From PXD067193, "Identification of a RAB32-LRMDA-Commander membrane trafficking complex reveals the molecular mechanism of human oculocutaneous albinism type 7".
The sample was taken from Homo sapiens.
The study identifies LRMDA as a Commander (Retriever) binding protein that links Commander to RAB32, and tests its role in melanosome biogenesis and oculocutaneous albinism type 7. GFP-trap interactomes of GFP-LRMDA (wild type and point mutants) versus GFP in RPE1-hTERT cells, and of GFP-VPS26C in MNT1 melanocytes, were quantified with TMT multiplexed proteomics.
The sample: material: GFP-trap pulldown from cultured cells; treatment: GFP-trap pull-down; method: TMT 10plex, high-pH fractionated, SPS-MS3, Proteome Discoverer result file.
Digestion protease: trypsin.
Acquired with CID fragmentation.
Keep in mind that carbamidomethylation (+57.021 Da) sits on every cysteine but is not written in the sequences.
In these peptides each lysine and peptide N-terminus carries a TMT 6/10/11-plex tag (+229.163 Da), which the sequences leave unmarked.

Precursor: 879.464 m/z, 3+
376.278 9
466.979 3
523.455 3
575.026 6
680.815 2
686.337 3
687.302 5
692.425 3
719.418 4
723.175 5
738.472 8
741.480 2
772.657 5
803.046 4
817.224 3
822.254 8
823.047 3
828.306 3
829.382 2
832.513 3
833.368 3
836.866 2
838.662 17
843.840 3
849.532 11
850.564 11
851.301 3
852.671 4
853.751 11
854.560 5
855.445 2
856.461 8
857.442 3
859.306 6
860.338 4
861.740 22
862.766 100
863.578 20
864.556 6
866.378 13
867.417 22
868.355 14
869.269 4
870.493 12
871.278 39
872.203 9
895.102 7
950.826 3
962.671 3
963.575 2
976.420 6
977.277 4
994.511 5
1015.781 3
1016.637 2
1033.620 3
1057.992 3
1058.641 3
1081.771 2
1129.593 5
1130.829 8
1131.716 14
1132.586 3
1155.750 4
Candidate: VNAAMN[Deamidated]GQLPFAVVGSMDEVK (prob. 50%); else VN[Deamidated]AAMNGQLPFAVVGSMDEVK (prob. 10%)
Localization is not certain.
Ions assigned, taking the likeliest candidate:
y1 +K	376.278
y4 +DEV	719.418
y7 +GSM	994.511
b9	1129.593